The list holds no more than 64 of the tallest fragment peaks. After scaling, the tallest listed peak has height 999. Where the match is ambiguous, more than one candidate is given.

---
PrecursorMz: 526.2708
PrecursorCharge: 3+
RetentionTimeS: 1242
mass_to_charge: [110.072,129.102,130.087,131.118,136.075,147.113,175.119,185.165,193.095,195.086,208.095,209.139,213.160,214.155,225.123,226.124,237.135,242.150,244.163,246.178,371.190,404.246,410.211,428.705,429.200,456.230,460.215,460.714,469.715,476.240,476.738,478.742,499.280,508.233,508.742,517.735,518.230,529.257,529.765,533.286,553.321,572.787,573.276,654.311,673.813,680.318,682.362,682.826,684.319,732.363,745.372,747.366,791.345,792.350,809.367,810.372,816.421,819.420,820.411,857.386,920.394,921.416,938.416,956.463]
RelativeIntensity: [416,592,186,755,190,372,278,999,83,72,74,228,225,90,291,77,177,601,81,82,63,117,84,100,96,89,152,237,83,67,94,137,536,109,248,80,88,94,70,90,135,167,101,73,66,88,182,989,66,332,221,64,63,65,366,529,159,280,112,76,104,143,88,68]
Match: IVGYSTHHEHLQR, 0.99
PTMs: none; Calculated monoisotopic mass: 1575.7906 Da; Bond coverage: 9 of 12; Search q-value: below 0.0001; Taxon: Homo sapiens
Marked peaks:
mz,ion
110.072,Imm-H
136.075,Imm-Y
175.119,y1
185.165,a2
213.160,b2
410.211,y6^2
478.742,y7^2
553.321,y4
572.787,y9^2
654.311,y10^2
673.813,y11-18^2
682.362,y5
682.826,y11^2
732.363,y12^2
819.420,y6
956.463,y7

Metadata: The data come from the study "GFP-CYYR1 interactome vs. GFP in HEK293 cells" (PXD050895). Species sampled: Homo sapiens. Conditions of this sample: strain: HEK293; material: cell lysate; extract: GFP-Trap affinity pull-down. The enzyme used for digestion was trypsin. Which instrument and fragmentation? Q Exactive HF-X and HCD.